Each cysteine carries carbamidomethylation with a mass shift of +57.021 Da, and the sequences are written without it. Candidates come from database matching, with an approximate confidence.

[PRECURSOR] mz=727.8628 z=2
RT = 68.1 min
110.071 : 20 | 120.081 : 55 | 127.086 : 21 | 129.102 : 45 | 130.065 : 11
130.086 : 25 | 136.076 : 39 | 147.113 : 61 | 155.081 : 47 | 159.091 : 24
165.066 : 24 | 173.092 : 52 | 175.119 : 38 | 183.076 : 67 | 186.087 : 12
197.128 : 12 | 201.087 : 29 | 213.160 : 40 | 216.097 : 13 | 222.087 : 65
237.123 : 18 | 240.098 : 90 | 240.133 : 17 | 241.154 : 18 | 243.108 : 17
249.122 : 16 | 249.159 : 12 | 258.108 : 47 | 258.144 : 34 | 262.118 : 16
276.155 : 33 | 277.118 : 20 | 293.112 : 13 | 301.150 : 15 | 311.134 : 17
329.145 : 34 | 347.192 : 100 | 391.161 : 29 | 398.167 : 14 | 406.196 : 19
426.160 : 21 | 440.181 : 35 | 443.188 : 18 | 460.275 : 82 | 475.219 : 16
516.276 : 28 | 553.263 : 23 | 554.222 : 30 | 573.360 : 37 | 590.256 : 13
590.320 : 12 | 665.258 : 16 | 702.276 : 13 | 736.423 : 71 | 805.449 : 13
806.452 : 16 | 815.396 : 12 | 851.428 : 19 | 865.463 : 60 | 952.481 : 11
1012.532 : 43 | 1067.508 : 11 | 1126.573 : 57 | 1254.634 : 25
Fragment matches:
147.113,y1 +K
276.155,y2 +E
347.192,y3 +A
460.275,y4 +I
573.360,y5 +I
736.423,y6 +Y
865.463,y7 +E
1012.532,y8 +F
1126.573,y9 +N
1254.634,y11 +GA
201.087,b2 +[Acetyl]-AS
258.108,b3 +G
329.145,b4 +A
443.188,b5 +N
590.256,b6 +F
129.102,y1-H2O
130.086,y1-NH3
258.144,y2-H2O
183.076,b2-H2O
240.098,b3-H2O
311.134,b4-H2O
426.160,b5-NH3
702.276,b7-NH3
173.092,a2
301.150,a4
186.087,AN internal
216.097,SGA internal
243.108,GAN internal
249.122,FE-CO internal
262.118,NF internal
277.118,FE internal
293.112,EY internal
391.161,NFE internal
406.196,EYI internal
440.181,FEY internal
553.263,FEYI internal
554.222,NFEY internal
120.081,imm(F)
136.076,imm(Y)
Possible peptides:
1. [Acetyl]-ASGANFEYIIAEK (very strong)
Modified residues: acetylation on the N-terminus
Theoretical neutral mass: 1453.7089 Da
Precursor mass error: +1.5 ppm
Share of listed intensity explained: 73%
Cleavages seen: 11 of 12
Protein's organism: Homo sapiens
Observed mass: 1453.711 Da
Order taken from the database: A1-S2

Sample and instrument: The sample under study is from Homo sapiens. Conditions of this sample: clinical group: histologically normal; time: adult; material: rectum; extract: SDS-PAGE gel protein fractionation; method: gel fractionation, LTQ Orbitrap Elite; fraction: 20. Frag. method: HCD.